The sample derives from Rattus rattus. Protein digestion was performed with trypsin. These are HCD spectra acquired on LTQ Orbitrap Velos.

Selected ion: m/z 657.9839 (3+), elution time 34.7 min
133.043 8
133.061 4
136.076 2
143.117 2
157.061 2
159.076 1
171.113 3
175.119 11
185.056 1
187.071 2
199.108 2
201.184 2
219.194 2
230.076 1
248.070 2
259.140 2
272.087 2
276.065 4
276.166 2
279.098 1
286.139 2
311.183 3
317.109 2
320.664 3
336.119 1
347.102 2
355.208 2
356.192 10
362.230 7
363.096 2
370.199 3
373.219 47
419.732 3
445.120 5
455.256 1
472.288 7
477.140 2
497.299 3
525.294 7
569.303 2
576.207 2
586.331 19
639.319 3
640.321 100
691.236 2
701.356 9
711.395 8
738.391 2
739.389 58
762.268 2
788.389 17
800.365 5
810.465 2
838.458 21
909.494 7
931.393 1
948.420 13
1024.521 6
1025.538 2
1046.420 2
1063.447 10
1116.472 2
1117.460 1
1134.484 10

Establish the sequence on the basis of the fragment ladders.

With a charge of 3+, the precursor at m/z 657.9839 amounts to 1970.930 Da as a neutral molecule.

y ladder, read from the C-terminal end, beginning with water plus a proton (19.018):
y1 175.119: +156.101 = R
y2 276.166: +101.047 = T
y3 373.219: +97.053 = P
y4 472.288: +99.069 = V
y5 586.331: +114.043 = N
y6 701.356: +115.025 = D
y7 788.389: +87.033 = S
y8 948.420: +160.031 = C(+57.02)
y9 1063.447: +115.027 = D
y10 1134.484: +71.037 = A
Beyond the last y ion, up to the whole peptide (MH+): 837.45 = a gap of unknown composition

b ladder, read from the N-terminal end, beginning with a proton (1.007):
b1 362.230: +361.223 = G with the terminal +304.21
b2 525.294: +163.064 = Y
b3 640.321: +115.027 = D
b4 739.389: +99.068 = V
b5 838.458: +99.069 = V
b6 909.494: +71.036 = A
b7 1024.521: +115.027 = D

The peptide in the match is (+304.21)-GYDVVADC(+57.02)SDNVPTR, at 1970.931 Da by calculation.

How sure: confident
Matched peaks: immonium C(cam) (133.04), immonium Y (136.08), internal VA-28 (143.12), internal AD-28 (159.08), internal VA (171.11), y1 (175.12), internal AD (187.07), internal PT (199.11), internal DN (230.08), internal C(+57.02)S (248.07), y2-17 (259.14), internal DC(+57.02) (276.07), y2 (276.17), internal YD (279.10), internal VAD (286.14), internal SDN (317.11), internal ADC(+57.02) (347.10), y3-18 (355.21), y3-17 (356.19), b1 (362.23), internal DC(+57.02)S (363.10), y3 (373.22), y4-17 (455.26), y4 (472.29), internal C(+57.02)SDN (477.14), a2 (497.30), b2 (525.29), y5-17 (569.30), y5 (586.33), b3 (640.32), y6 (701.36), a4 (711.40), b4 (739.39), y7 (788.39), a5 (810.47), b5 (838.46), b6 (909.49), y8-17 (931.39), y8 (948.42), b7 (1024.52), b7 M+1 (1025.54), y9-17 (1046.42), y9 (1063.45), y10-18 (1116.47), y10-17 (1117.46), y10 (1134.48)